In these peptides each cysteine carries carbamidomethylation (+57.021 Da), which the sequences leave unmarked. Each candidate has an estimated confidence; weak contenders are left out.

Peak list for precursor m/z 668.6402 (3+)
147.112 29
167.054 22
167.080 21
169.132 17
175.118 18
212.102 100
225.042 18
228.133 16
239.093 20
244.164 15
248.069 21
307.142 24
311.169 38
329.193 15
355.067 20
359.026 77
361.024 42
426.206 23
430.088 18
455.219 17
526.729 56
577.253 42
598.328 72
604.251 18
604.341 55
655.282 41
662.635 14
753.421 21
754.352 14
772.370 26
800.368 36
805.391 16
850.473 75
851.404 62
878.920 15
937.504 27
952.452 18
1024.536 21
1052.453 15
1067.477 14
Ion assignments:
147.112: y1
307.142: y2
655.282: y5
754.352: y6
851.404: y7
426.206: y7 2+
952.452: y8
1067.477: y9
878.920: y15 2+
248.069: b2
604.251: b5
800.368: b7
1052.453: b9
526.729: b9 2+
577.253: b10 2+
805.391: y14-H2O 2+
772.370: a7
662.635: p-H2O 3+
Sequence: SCEARPVHDTPVYGQCK, confident, 99%
PTMs: only the fixed ones | Molecular formula: C83H130N26O28S2 | From protein: Fetuin B (LOC115591718, A0A671VS13) | Location: 183-199 | Organism: Sparus aurata

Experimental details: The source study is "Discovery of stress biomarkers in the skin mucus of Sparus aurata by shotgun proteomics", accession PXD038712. Sample source (organism): Sparus aurata. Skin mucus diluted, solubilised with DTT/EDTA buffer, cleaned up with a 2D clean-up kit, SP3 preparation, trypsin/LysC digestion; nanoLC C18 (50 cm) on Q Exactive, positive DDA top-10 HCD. Recorded for this sample: material: skin mucus; treatment: hypoxia. Proteins were digested with trypsin. The instrument in this experiment was Q Exactive.